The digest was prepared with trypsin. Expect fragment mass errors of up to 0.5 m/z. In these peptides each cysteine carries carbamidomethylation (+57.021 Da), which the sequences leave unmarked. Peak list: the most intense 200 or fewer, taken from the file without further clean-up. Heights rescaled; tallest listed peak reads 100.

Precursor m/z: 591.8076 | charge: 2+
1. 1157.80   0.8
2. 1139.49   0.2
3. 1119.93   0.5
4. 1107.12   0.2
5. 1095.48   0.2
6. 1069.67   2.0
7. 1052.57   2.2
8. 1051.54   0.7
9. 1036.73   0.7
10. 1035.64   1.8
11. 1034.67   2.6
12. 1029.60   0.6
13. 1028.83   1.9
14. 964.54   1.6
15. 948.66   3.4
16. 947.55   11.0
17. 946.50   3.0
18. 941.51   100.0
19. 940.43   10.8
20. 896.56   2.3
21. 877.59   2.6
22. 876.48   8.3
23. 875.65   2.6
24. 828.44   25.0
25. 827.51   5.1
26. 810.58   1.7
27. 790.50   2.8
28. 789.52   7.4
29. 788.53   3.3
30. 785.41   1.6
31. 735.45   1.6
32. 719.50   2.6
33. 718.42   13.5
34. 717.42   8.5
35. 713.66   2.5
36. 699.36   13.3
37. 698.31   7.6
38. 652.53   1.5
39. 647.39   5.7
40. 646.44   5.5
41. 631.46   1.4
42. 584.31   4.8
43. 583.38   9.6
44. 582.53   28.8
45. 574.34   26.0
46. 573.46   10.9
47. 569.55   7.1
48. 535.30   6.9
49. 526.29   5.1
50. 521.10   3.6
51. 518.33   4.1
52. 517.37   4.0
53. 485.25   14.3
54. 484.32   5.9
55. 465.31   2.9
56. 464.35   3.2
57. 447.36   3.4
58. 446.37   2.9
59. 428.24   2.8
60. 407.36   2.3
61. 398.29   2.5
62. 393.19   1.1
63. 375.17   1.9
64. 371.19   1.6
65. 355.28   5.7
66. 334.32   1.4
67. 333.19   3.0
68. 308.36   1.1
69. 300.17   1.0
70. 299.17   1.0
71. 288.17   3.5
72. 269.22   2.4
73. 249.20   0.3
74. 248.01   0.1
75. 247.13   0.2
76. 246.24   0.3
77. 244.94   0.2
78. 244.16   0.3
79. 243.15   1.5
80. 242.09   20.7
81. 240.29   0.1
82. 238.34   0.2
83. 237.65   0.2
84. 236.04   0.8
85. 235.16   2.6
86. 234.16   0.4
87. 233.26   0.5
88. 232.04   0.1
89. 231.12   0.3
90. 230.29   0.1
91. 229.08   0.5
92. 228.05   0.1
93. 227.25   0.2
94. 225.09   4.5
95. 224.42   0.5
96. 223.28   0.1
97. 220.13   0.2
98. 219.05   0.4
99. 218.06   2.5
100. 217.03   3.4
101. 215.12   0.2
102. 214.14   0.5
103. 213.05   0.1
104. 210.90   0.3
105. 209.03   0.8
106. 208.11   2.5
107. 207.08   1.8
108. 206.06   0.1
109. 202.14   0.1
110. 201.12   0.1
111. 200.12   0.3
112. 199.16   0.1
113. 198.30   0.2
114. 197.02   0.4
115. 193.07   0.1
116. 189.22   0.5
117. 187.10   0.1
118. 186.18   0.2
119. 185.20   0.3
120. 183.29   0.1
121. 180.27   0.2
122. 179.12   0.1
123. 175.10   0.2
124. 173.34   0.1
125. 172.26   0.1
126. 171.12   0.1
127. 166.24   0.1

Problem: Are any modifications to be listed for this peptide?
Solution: Yes - a heavy SILAC label on K10.

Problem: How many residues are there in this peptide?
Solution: It has 10 residues.

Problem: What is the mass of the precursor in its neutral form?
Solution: With 1.00728 as the proton mass, (m/z − 1.00728) × 2 = 1181.601 Da.

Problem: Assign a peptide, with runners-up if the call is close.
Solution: LQLEDVSENK(+8)
Confidence: confident

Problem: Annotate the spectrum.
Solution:
- 941.51: y8
- 828.44: y7
- 242.09: b2
- 485.25: y4
- 699.36: y6
- 698.31: b6
- 535.30: y9^2+
- 484.32: b4
- 355.28: b3
- 225.09: b2-NH3
- 398.29: y3
- 269.22: y2
- 896.56: b8-H2O
- 1052.57: y9-NH3

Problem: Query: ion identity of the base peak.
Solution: The signal at m/z 941.51 corresponds to y8, namely the last 8 residues (LEDVSENK), charge 1+.

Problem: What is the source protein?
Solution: Beta sliding clamp (dnaN, P0A024), residues 190 to 199; the same sequence is also encoded elsewhere (other genes: 1).

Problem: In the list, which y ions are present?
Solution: y2, y3, y4, y6, y7, y8 and y9.

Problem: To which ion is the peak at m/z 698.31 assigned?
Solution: The ion observed at m/z 698.31 is b6. It represents the first 6 residues (LQLEDV), charge 1+.